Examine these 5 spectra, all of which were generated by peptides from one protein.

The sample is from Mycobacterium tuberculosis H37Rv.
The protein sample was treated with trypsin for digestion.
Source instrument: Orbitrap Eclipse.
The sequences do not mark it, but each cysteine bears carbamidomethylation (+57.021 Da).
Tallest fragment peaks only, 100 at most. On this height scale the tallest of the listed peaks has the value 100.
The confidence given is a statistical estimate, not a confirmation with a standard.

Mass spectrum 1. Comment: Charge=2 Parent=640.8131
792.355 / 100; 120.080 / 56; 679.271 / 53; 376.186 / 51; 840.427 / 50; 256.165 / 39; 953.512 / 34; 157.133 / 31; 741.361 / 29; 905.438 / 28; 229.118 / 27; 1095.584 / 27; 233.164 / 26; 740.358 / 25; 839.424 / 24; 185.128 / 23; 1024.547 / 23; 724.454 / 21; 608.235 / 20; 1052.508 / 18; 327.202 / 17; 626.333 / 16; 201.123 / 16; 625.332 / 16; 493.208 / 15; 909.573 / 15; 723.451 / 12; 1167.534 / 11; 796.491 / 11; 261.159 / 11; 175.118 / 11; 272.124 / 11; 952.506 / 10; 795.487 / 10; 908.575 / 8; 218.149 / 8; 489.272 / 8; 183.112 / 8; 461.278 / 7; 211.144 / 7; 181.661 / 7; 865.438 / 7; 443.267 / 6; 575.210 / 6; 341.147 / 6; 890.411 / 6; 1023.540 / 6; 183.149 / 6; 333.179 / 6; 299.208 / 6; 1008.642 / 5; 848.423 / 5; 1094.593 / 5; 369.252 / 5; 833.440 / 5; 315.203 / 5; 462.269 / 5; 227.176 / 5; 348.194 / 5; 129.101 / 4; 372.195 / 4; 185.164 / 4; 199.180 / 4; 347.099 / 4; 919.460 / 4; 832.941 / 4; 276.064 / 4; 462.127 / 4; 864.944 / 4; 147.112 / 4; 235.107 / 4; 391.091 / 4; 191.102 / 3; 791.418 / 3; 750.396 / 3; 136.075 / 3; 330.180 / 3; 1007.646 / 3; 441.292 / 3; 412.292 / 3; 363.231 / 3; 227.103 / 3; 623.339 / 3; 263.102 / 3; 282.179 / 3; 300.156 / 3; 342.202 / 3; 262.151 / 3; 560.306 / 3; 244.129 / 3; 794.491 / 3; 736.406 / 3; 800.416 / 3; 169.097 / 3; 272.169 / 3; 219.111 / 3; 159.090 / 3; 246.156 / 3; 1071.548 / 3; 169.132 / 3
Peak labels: 147.11 is y(1) +K, 218.15 is y(2) +A, 333.18 is y(3) +D, 493.21 is y(4) +C, 608.24 is y(5) +D, 679.27 is y(6) +A, 792.36 is y(7) +L, 905.44 is y(8) +I, 1052.51 is y(9) +F, 1167.53 is y(10) +D, 229.12 is b(2) +LD, 376.19 is b(3) +F, 489.27 is b(4) +I, 129.10 is y(1)-H2O, 201.12 is a(2), 348.19 is a(3), 461.28 is a(4), 300.16 is internal LAD, 347.10 is internal ADC, 391.09 is internal DCD, 462.13 is internal ADCD, 120.08 is Imm-F
Call: LDFILADCDAK
Confidence: 99%
Likely also present: ALAALVDYTVSR, 2+, precursor 639.86. Ions: 175.12 is y(1), 185.13 is b(2), 256.17 is b(3), 262.15 is y(2), 327.20 is b(4), 462.27 is y(4), 625.33 is y(5), 740.36 is y(6), 839.42 is y(7), 952.51 is y(8), 1023.54 is y(9)

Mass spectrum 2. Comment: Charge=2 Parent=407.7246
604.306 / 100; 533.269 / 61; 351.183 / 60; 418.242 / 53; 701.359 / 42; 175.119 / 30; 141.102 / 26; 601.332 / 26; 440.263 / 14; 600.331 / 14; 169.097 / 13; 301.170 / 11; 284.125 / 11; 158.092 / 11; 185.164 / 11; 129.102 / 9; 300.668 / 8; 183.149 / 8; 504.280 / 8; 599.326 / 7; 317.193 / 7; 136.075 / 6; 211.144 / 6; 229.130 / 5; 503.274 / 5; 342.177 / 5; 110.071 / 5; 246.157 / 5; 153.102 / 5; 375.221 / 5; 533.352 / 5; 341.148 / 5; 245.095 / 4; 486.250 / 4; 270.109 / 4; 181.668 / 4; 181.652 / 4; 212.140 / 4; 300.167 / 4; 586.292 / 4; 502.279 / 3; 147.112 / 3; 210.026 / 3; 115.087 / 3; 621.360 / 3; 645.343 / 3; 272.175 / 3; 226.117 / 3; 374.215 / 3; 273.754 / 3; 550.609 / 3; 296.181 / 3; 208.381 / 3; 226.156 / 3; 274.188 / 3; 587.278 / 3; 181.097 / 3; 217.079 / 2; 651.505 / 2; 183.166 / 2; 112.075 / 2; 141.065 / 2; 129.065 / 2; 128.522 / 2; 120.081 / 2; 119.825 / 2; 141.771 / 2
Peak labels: 175.12 is y(1) +R, 246.16 is y(2) +A, 317.19 is y(3) +A, 418.24 is y(4) +T, 533.27 is y(5) +D, 604.31 is y(6) +A, 701.36 is y(7) +P, 351.18 is y(7)++, 211.14 is b(2) +LP, 158.09 is y(1)-NH3, 229.13 is y(2)-NH3, 300.17 is y(3)-NH3, 586.29 is y(6)-H2O, 587.28 is y(6)-NH3, 342.18 is y(7)-H2O++, 183.15 is a(2), 141.10 is internal PA-CO, 169.10 is internal PA, 284.13 is internal PAD
Call: LPADTAAR
Confidence: 99%

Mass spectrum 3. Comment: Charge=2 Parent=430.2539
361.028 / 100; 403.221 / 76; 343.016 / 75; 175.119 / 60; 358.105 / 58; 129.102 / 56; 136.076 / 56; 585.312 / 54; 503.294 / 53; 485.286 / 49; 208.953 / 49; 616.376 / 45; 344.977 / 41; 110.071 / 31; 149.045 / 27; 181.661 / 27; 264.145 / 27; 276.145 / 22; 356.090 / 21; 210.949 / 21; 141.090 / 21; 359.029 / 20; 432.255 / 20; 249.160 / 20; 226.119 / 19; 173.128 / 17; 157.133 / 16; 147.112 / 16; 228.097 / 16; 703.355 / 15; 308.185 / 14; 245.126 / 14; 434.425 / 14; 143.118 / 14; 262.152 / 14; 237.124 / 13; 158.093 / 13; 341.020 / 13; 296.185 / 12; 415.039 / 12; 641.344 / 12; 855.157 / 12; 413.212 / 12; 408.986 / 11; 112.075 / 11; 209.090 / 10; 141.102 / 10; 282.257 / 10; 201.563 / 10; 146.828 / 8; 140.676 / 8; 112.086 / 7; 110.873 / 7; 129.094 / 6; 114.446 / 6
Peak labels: 175.12 is y(1) +R, 262.15 is y(2) +S, 432.26 is y(4) +AV, 503.29 is y(5) +A, 616.38 is y(6) +L, 158.09 is y(1)-NH3, 245.13 is y(2)-NH3, 485.29 is y(5)-H2O, 226.12 is b(2)-H2O, 112.09 is Imm-R-NH3
Call: DKLAAVSR
Confidence: 98%

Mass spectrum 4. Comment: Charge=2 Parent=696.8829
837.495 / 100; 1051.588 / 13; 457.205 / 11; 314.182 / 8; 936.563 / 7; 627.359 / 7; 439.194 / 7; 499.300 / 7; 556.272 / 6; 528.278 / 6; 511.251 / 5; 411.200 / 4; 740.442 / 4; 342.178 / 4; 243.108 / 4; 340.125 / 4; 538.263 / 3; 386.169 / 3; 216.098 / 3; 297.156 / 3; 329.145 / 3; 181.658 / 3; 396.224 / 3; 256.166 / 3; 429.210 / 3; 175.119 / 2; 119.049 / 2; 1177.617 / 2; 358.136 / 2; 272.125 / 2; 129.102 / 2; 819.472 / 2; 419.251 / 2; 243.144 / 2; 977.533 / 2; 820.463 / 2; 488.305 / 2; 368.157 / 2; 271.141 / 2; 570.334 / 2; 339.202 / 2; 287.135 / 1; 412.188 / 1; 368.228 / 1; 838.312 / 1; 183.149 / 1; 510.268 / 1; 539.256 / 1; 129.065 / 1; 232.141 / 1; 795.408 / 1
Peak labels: 175.12 is y(1) +R, 232.14 is y(2) +G, 499.30 is y(5) +PVA, 570.33 is y(6) +A, 627.36 is y(7) +G, 740.44 is y(8) +I, 837.50 is y(9) +P, 419.25 is y(9)++, 936.56 is y(10) +V, 1051.59 is y(11) +D, 129.07 is b(2) +AG, 243.11 is b(4) +GG, 342.18 is b(5) +V, 457.21 is b(6) +D, 556.27 is b(7) +V, 820.46 is y(9)-NH3, 439.19 is b(6)-H2O, 538.26 is b(7)-H2O, 314.18 is a(5), 429.21 is a(6), 528.28 is a(7), 271.14 is internal GGGV, 272.13 is internal GVD, 329.15 is internal GGVD, 339.20 is internal PIGA
Call: AGGGVDVPIGAPVAGR
Confidence: 99%

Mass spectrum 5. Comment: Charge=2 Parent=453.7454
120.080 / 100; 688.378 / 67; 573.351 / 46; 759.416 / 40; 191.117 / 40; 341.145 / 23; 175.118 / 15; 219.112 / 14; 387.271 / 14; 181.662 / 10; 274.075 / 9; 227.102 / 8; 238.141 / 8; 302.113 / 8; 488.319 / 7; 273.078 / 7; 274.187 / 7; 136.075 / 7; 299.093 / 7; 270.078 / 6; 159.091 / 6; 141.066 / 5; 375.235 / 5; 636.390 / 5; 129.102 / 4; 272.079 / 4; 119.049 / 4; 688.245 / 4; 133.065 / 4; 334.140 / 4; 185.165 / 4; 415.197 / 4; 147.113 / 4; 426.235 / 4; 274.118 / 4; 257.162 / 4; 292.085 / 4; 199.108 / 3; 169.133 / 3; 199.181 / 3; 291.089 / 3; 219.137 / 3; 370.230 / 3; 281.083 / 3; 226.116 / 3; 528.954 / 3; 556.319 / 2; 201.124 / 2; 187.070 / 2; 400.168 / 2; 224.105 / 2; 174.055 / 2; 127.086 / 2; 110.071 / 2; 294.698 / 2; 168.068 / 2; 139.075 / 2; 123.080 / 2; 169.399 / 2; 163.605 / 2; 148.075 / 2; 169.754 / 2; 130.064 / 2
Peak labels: 175.12 is y(1) +R, 274.19 is y(2) +V, 387.27 is y(3) +L, 573.35 is y(4) +W, 688.38 is y(5) +D, 759.42 is y(6) +A, 219.11 is b(2) +FA, 334.14 is b(3) +D, 257.16 is y(2)-NH3, 556.32 is y(4)-NH3, 191.12 is a(2), 187.07 is internal AD, 274.12 is internal DW-CO, 302.11 is internal DW, 415.20 is internal DWL, 120.08 is Imm-F, 159.09 is Imm-W
Call: FADWLVR
Confidence: 99%

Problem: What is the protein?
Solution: Peptide synthetase MbtE (Peptide synthase) (mbtE, I6Y0L1).